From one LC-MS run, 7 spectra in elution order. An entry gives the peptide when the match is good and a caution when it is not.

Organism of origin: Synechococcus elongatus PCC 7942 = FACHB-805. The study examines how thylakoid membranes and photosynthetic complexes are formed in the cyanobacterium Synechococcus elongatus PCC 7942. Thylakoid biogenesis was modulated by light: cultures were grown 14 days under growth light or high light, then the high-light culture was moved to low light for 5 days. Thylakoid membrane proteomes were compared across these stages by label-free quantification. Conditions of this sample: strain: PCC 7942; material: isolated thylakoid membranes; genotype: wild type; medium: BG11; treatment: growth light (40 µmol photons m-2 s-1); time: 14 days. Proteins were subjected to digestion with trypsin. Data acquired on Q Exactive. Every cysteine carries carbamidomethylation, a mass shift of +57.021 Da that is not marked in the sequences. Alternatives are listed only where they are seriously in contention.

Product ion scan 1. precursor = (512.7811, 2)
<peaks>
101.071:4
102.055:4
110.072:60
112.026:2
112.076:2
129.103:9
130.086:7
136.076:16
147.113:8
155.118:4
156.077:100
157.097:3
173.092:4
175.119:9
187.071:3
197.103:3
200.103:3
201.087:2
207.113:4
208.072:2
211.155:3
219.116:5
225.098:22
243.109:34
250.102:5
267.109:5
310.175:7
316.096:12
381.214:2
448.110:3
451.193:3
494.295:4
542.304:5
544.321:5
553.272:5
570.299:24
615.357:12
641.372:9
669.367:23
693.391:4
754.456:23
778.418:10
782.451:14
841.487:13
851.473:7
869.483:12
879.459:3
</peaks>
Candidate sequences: {"RVAGGEVLSH": "75%", "anything else": "25%"}
Interpreted peaks: {"102.06": "Imm-E", "110.07": "Imm-H", "156.08": "y1", "187.07": "int(GE)", "225.10": "y2-H2O", "243.11": "y2", "542.30": "a6", "553.27": "b6-NH3", "570.30": "b6", "641.37": "a7", "669.37": "b7", "754.46": "a8", "782.45": "b8", "841.49": "a9", "851.47": "b9-H2O", "869.48": "b9"}

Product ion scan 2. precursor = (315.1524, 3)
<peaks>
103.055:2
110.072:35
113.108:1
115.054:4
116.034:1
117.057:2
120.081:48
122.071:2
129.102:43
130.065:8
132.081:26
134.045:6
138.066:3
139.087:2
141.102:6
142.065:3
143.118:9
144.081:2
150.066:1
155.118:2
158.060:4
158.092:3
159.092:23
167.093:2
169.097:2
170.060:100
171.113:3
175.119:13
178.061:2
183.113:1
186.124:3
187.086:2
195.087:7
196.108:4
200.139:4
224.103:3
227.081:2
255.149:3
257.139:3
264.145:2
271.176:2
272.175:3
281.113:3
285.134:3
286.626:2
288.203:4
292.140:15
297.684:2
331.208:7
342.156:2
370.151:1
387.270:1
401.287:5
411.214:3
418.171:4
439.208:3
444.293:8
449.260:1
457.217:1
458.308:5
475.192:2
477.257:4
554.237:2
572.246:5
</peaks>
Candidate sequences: {"WGKPGHFD": "90%"}
Interpreted peaks: {"110.07": "Imm-H", "116.03": "y1-H2O", "120.08": "Imm-F", "134.05": "y1", "159.09": "Imm-W", "281.11": "y2", "286.63": "y5 2+", "292.14": "int(PGH)", "342.16": "int(GHF)", "418.17": "y3", "439.21": "int(PGHF)", "475.19": "y4", "554.24": "y5-H2O", "572.25": "y5"}

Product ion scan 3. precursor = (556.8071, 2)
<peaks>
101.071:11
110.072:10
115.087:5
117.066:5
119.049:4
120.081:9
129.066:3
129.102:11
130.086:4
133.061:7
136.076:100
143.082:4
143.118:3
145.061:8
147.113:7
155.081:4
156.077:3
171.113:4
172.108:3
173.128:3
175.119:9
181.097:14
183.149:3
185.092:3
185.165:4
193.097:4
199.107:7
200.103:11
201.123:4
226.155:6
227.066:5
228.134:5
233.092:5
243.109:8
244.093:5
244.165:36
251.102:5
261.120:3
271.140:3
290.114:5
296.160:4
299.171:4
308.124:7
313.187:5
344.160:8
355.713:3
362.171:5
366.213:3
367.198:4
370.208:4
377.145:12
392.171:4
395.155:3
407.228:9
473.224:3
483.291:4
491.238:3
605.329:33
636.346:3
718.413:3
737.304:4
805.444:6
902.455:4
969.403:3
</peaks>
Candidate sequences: {"QAIAVVQAAQN": "75%", "anything else": "25%"}
Interpreted peaks: {"101.07": "a1", "133.06": "y1", "172.11": "a2", "200.10": "b2", "243.11": "y2-H2O", "244.09": "y2-NH3", "261.12": "y2", "296.16": "b3-NH3", "313.19": "b3", "366.21": "b4-H2O", "367.20": "b4-NH3", "483.29": "b5"}

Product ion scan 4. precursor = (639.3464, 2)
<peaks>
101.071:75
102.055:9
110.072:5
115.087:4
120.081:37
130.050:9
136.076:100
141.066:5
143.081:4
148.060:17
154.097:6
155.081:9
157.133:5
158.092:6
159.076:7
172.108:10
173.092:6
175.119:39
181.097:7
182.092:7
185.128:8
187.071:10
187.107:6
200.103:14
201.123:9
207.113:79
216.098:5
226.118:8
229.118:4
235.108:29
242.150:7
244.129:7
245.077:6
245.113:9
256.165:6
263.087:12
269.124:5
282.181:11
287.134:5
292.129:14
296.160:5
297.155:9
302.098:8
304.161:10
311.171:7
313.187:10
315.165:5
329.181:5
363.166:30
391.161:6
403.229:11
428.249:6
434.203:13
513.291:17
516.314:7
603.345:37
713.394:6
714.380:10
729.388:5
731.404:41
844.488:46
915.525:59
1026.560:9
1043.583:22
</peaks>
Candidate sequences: {"AYQALQSLVER": "99%"}
Interpreted peaks: {"101.07": "Imm-Q", "102.06": "Imm-E", "136.08": "Imm-Y", "157.13": "int(AL-CO)", "158.09": "y1-NH3", "172.11": "int(QA-CO)", "175.12": "y1", "185.13": "int(AL)", "200.10": "int(QA)", "201.12": "int(SL)", "207.11": "a2", "216.10": "int(QS)", "229.12": "int(VE)", "235.11": "b2", "242.15": "int(LQ)", "287.13": "y2-NH3", "292.13": "int(YQ)", "304.16": "y2", "311.17": "int(LQS-H2O)", "313.19": "int(QAL)", "329.18": "int(LQS)", "363.17": "b3", "403.23": "y3", "428.25": "int(QSLV)", "434.20": "b4", "513.29": "y9-H2O 2+", "516.31": "y4", "603.35": "y5", "713.39": "y6-H2O", "714.38": "y6-NH3", "731.40": "y6", "844.49": "y7", "915.53": "y8", "1026.56": "y9-NH3", "1043.58": "y9"}

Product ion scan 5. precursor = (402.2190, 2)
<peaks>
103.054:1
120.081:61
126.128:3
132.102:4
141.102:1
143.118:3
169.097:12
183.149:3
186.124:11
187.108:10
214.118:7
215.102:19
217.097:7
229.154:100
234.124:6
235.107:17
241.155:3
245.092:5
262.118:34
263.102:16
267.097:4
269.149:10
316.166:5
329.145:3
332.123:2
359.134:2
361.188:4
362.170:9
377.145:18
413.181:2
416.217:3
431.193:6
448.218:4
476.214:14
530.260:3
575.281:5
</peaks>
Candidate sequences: {"VDFNVPL": "95%"}
Interpreted peaks: {"120.08": "Imm-F", "132.10": "y1", "186.12": "int(NV-CO)", "187.11": "a2", "214.12": "int(NV)", "215.10": "b2", "229.15": "y2", "234.12": "int(FN-CO)", "235.11": "int(DF-CO)", "262.12": "int(FN)", "263.10": "int(DF)", "361.19": "int(FNV)", "362.17": "b3", "377.15": "int(DFN)", "448.22": "a4", "476.21": "b4", "575.28": "b5"}

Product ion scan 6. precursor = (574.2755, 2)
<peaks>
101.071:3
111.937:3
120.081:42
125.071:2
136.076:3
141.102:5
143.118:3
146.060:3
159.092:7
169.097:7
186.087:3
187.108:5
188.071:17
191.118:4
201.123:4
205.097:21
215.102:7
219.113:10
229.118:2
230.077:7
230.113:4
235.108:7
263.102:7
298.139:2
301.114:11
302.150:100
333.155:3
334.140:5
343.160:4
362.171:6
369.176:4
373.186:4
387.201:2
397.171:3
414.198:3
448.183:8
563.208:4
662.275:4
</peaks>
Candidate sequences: {"VDFANDIAPW": "99%"}
Interpreted peaks: {"120.08": "Imm-F", "141.10": "int(AP-CO)", "159.09": "Imm-W", "169.10": "int(AP)", "186.09": "int(AN)", "187.11": "a2", "191.12": "int(FA-CO)", "201.12": "int(DI-CO)", "205.10": "y1", "215.10": "b2", "219.11": "int(FA)", "229.12": "int(DI)", "230.08": "int(ND)", "235.11": "int(DF-CO)", "263.10": "int(DF)", "301.11": "int(AND)", "302.15": "y2", "333.16": "int(FAN)", "334.14": "int(DFA)", "343.16": "int(NDI)", "362.17": "b3", "373.19": "y3", "414.20": "int(ANDI)", "448.18": "int(DFAN)", "662.28": "b6"}

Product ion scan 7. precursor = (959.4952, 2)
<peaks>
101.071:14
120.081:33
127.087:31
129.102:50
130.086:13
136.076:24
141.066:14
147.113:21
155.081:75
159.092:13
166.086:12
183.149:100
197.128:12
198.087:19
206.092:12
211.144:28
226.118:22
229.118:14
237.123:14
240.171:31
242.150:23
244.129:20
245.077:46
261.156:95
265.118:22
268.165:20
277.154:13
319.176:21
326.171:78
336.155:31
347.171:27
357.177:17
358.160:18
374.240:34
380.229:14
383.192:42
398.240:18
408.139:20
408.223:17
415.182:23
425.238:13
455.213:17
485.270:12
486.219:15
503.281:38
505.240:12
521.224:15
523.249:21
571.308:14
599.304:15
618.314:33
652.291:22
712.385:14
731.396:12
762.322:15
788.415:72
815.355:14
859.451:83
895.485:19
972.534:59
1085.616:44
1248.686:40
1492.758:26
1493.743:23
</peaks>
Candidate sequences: {"GTGPIDEYLLAGLDEINK": "99%"}
Interpreted peaks: {"127.09": "int(GP-CO)", "129.10": "y1-H2O", "130.09": "y1-NH3", "136.08": "Imm-Y", "141.07": "b2-H2O", "147.11": "y1", "155.08": "int(GP)", "183.15": "int(PI-CO)", "198.09": "b3-H2O", "211.14": "int(PI)", "229.12": "int(ID)", "242.15": "int(LAG)", "244.13": "y2-NH3", "245.08": "int(DE)", "261.16": "y2", "268.17": "int(GPI)", "277.15": "int(YL)", "326.17": "int(PID)", "357.18": "int(EIN)", "358.16": "int(IDE)", "374.24": "y3", "383.19": "int(GPID)", "408.14": "int(DEY)", "408.22": "b5-H2O", "415.18": "int(GLDE)", "455.21": "int(PIDE)", "485.27": "y4-H2O", "503.28": "y4", "521.22": "int(IDEY)", "523.25": "b6-H2O", "618.31": "y5", "652.29": "b7-H2O", "731.40": "y6", "788.42": "y7", "815.36": "b8-H2O", "859.45": "y8", "972.53": "y9", "1085.62": "y10", "1248.69": "y11", "1492.76": "y13"}